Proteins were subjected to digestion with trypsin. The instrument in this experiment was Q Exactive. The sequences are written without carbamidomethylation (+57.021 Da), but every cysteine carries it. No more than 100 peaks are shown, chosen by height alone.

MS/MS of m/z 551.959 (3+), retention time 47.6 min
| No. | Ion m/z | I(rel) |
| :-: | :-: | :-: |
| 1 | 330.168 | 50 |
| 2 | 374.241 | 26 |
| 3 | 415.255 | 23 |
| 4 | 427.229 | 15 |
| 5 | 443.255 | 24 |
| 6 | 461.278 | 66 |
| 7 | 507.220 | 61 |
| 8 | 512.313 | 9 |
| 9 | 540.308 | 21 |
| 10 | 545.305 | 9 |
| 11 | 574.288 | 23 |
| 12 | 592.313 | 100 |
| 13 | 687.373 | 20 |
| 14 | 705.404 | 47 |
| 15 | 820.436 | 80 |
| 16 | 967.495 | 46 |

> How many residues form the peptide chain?
The peptide has 15 residues.

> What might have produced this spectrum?
LTDLPFFDLMSIGGK (0.99)

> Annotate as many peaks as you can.
330.168 b3, 374.241 y4, 415.255 a4, 443.255 b4, 461.278 y5, 512.313 a5, 540.308 b5, 592.313 y6, 687.373 b6, 705.404 y7, 820.436 y8, 967.495 y9